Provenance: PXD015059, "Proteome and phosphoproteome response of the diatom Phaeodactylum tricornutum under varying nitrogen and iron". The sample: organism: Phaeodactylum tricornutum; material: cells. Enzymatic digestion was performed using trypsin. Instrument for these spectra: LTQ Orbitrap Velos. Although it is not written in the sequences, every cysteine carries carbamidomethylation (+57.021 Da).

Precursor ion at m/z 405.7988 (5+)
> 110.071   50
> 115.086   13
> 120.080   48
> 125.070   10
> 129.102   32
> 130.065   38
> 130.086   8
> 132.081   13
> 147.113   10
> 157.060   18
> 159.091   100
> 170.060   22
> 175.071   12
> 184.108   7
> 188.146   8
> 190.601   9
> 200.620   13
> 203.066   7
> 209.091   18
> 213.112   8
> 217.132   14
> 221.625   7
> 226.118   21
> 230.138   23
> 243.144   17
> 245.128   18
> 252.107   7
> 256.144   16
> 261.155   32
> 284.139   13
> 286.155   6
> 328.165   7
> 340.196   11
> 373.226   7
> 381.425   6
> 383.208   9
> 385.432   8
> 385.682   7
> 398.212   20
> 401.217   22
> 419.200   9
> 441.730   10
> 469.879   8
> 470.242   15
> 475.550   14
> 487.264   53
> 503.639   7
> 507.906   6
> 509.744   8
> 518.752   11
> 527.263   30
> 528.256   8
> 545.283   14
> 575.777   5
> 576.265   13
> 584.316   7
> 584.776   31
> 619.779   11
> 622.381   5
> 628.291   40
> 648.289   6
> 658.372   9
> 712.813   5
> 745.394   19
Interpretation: NKPFPWSDGNHSLFHNK, 99%
Modified residues: none | Elemental formula: C93H129N27O25 | Calculated mass: 2023.9653 Da | Precursor error: -3.8 ppm | Share of listed intensity explained: 67% | Neutral mass: 2023.958 Da
Marked peaks:
147.113 y1+
261.155 y2+
398.212 y3+
545.283 y4+
745.394 y6+
441.730 y7++
527.263 y9++
584.776 y10++
628.291 y11++
419.200 y11+++
243.144 b2+
340.196 b3+
487.264 b4+
584.316 b5+
129.102 y1-H2O+
130.086 y1-NH3+
528.256 y4-NH3+
518.752 y9-NH3++
576.265 y10-NH3++
619.779 y11-NH3++
712.813 y12-NH3++
226.118 b2-NH3+
470.242 b4-NH3+
175.071 internal SD-CO
203.066 internal SD
217.132 internal PF-CO
245.128 internal PF
252.107 internal NH
256.144 internal PW-CO
284.139 internal PW
110.071 Imm-H
120.080 Imm-F
159.091 Imm-W